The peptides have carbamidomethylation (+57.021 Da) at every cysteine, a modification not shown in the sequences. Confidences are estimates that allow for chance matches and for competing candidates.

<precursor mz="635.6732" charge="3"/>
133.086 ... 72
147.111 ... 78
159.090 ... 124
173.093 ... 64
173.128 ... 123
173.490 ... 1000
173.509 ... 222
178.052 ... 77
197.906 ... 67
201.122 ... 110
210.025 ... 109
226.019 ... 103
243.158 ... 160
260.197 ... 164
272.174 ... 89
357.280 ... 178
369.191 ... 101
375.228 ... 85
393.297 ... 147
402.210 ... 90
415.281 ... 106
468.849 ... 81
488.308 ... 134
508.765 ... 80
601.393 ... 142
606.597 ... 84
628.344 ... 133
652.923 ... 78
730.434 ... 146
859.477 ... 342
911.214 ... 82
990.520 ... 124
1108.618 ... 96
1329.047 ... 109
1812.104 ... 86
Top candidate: VTWIQVSTMEELLDLK (0.99)
PTMs: none; Elemental formula: C86H141N19O27S; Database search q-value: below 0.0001; Protein match: Xanthine dehydrogenase/oxidase (Xdh, Q00519); Location: 236-251
Assigned peaks:
y1+ 147.111
y2+ 260.197
y3+ 375.228
y4+ 488.308
y5+ 601.393
y6+ 730.434
y7+ 859.477
y8+ 990.520
b2+ 201.122
b5+ 628.344
b3-H2O+ 369.191
a2+ 173.128
immonium W 159.090

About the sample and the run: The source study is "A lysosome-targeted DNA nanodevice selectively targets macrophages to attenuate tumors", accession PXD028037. Taxon: Mus musculus. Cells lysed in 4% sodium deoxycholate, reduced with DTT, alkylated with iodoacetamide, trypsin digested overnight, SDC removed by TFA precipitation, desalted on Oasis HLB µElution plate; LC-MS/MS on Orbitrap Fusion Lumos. The proteins had been digested by trypsin. Fragmentation: HCD; instrument: Orbitrap Fusion Lumos.